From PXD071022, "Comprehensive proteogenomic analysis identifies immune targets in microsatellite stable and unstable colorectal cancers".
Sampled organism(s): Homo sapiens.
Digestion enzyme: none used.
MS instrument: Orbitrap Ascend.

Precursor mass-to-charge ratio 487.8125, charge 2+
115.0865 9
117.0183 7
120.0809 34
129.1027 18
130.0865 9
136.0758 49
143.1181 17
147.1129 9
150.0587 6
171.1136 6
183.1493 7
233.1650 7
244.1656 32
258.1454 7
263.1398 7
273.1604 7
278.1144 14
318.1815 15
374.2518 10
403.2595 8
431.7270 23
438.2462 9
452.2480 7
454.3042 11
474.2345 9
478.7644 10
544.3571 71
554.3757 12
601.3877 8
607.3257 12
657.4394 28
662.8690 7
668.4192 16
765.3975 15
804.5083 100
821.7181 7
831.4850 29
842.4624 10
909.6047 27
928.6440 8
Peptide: AVFLGLARK, probability 0.99
Modified residues: none; Formula: C46H79N13O10; Mass error: +3.2 ppm; Matched intensity: 45%; Backbone bonds with an ion: 5 of 8; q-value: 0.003; Source protein: Farnesyl pyrophosphate synthase (FDPS, P14324); Organism: Homo sapiens; Measured neutral mass: 973.610 Da
Ion assignments:
* 147.1129 = y1
* 374.2518 = y3
* 544.3571 = y5
* 657.4394 = y6
* 804.5083 = y7
* 171.1136 = b2
* 318.1815 = b3
* 129.1027 = y1-H2O
* 130.0865 = y1-NH3
* 143.1181 = a2
* 120.0809 = imm(F)